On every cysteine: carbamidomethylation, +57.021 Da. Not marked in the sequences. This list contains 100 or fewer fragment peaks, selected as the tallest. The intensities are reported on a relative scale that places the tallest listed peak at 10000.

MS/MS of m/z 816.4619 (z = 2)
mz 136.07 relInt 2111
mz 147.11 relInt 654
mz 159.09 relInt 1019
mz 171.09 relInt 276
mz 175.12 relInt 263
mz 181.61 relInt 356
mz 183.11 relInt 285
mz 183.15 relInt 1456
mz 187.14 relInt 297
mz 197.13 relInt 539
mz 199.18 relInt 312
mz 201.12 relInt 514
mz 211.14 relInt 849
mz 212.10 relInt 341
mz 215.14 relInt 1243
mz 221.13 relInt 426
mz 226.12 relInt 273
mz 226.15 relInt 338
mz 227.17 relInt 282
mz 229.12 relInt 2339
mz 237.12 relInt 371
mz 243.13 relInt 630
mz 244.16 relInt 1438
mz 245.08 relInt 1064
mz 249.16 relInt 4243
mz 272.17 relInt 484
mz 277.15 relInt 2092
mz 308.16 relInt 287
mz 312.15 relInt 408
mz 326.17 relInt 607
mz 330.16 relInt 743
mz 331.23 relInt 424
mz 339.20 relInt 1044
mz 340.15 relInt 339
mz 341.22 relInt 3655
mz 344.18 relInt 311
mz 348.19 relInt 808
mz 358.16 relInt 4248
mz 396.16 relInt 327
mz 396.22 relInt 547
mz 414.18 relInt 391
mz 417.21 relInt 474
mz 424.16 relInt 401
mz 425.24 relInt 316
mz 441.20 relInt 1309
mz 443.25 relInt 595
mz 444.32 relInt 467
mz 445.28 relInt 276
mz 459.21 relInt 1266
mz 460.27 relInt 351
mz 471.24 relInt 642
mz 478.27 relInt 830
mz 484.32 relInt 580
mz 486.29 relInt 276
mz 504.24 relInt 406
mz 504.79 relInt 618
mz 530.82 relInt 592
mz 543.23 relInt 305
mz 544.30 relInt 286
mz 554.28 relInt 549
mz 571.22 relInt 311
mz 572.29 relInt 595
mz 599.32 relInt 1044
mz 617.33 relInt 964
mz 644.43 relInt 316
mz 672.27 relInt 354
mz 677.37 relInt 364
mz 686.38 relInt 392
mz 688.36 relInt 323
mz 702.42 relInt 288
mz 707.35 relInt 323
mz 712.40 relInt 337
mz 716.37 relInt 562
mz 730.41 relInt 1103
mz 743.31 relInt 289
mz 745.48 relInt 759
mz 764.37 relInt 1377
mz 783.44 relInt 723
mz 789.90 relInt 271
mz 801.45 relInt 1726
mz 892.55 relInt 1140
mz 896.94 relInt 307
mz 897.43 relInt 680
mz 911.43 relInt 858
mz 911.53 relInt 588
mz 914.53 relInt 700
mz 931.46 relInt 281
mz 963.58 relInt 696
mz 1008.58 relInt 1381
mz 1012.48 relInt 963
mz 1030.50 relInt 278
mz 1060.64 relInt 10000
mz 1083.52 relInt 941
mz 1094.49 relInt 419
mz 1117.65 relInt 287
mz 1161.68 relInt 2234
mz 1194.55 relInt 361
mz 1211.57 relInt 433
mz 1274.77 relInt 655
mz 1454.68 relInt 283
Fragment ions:
ion	m/z
y1	147.11
y3	331.23
y4	444.32
y6	644.43
y7	745.48
y8	892.55
y9	963.58
y10	1060.64
y10(2+)	530.82
y11	1161.68
y12	1274.77
b2	229.12
b3	358.16
b4	471.24
b5	572.29
b3-H2O	340.15
b5-H2O	554.28
a2	201.12
a3	330.16
a4	443.25
a5	544.30
internal ELT-H2O	326.17
internal ELT	344.18
internal TPAF	417.21
internal DELT	459.21
internal PAFTS	504.24
internal PAFTSL	617.33
Suggested sequence: LDELTPAFTSLLAIK (0.99)
Formula: C76H126N16O23
Backbone bonds with an ion: 11 of 14
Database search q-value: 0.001
Precursor neutral mass: 1630.909 Da
Termini: one end was not made by the enzyme

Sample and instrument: The protease here was trypsin. Setup: Orbitrap Fusion Lumos, HCD.